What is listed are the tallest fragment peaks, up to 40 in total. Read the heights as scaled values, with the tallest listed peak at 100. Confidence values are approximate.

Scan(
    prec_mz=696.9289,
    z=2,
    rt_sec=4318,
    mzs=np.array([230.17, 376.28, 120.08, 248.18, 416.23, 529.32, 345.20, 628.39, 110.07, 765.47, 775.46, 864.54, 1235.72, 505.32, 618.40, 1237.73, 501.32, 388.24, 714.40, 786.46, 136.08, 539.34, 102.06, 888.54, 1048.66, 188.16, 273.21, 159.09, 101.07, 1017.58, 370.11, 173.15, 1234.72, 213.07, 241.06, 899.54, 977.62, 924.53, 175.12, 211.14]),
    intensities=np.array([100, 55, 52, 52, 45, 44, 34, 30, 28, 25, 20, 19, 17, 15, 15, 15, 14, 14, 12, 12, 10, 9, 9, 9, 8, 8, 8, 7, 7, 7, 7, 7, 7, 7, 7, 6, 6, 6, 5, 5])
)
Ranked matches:
1. [+229.1629]-DAIVFLEK[+229.1629] - confident, 99%
Cleavages seen: 7 of 7 | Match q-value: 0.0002 | Stretches of unproven order: none
Assignments: imm(E) (102.06); imm(F) (120.08); cleaved tag (230.17); b1 (345.20); y1 (376.28); a2 (388.24); b2 (416.23); a3 (501.32); y2 (505.32); b3 (529.32); y3 (618.40); b4 (628.39); y4 (765.47); b5 (775.46); y5 (864.54); b6 (888.54); y6 (977.62); b7 (1017.58); y7 (1048.66)

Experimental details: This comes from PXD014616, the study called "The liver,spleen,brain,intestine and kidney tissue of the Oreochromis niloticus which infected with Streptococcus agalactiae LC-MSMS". Source species: Oreochromis niloticus niloticus. Sample conditions: fraction: 10. Protease for the digest: trypsin. Run on Q Exactive, fragmented with HCD.